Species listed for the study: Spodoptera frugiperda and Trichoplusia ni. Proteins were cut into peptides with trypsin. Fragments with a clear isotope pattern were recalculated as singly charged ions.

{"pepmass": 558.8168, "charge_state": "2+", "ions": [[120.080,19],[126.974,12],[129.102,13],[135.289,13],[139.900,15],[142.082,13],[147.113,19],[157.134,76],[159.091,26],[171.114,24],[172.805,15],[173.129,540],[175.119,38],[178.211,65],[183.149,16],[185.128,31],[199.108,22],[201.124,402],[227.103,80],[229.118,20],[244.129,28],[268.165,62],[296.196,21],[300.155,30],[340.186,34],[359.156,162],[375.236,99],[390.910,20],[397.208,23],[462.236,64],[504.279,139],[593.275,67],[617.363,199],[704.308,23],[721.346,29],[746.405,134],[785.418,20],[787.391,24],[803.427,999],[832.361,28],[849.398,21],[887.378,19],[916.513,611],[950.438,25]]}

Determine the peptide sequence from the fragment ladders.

For the precursor at m/z 558.8168 in charge state 2+, the neutral mass is 1115.619 Da.

The y-ion series, read from the C-terminus, with a start of 19.018 (water plus a proton):
y1 175.119: +156.101 = R
y3 375.236: +200.117 = a gap, perhaps L/I + S, or T + V
y4 504.279: +129.043 = E
y5 617.363: +113.084 = L/I
y6 746.405: +129.042 = E
y7 803.427: +57.022 = G
y8 916.513: +113.086 = L/I
The gap from the last y ion to the whole peptide (MH+) is 200.11, which corresponds to a gap, perhaps L/I + S, or T + V

Putting the steps together: [200.11 Da]LGELE[200.117 Da]R. This is not a full sequence. Mass does not tell L from I, so L stands for either.

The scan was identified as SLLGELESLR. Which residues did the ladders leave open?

200.11 Da is SL, whose residues add up to 200.116.
200.117 Da is SL, whose residues add up to 200.116.
The whole peptide comes to 1115.619 Da, against 1115.619 measured.

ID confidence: almost certain
Ions assigned: {"y1": 175.119, "y3": 375.236, "y4": 504.279, "y5": 617.363, "y6": 746.405, "y7": 803.427, "y8": 916.513, "b2": 201.124, "y7-H2O": 785.418, "b3-H2O": 296.196, "a2": 173.129, "int LG": 171.114, "int LGE": 300.155}